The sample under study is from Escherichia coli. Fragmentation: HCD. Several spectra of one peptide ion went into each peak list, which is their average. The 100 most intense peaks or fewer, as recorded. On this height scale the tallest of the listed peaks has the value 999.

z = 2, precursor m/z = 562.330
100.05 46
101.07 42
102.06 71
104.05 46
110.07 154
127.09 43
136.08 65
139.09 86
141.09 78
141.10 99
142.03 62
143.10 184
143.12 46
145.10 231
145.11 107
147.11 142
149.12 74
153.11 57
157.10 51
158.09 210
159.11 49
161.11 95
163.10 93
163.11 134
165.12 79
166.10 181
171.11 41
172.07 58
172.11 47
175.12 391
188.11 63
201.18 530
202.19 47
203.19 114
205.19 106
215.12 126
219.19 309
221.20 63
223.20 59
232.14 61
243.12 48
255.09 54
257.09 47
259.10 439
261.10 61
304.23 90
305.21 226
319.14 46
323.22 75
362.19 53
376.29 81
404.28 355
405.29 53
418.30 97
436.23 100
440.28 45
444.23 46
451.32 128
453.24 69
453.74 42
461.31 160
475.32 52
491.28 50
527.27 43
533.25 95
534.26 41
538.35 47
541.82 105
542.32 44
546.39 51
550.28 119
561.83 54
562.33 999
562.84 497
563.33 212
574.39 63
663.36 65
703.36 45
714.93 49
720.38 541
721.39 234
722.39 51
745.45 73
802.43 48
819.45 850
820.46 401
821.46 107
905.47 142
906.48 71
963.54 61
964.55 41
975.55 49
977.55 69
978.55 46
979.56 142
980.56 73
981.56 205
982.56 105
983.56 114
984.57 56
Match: [iTRAQ8plex]-VGINGFGR
Match probability: 99%
Elemental formula: C43[13C]7H82N15[15N]O13
Monoisotopic mass: 1122.6452 Da
Cleavages seen: 7 of 7
Protein's organism: Escherichia coli
Residues whose order the peaks leave open: none
Fragment matches: y_1 at 175.12, y_2 at 232.14, y_4 at 436.23, y_5 at 550.28, y_6 at 663.36, y_7 at 720.38, b_1 at 404.28, b_2 at 461.31, b_3 at 574.39, b_5 at 745.45, y_1-NH3 at 158.09, y_2-NH3 at 215.12, y_3-NH3 at 362.19, y_5-NH3 at 533.25, y_7-NH3 at 703.36, a_1 at 376.29, a_3 at 546.39, precursor++ at 562.33, internal NGF at 319.14, cleaved tag at 305.21, b_1 M+1 at 405.29, y_5-NH3 M+1 at 534.26, precursor++ M+1 at 562.84, precursor++ M+2 at 563.33, y_7 M+1 at 721.39, y_7 M+2 at 722.39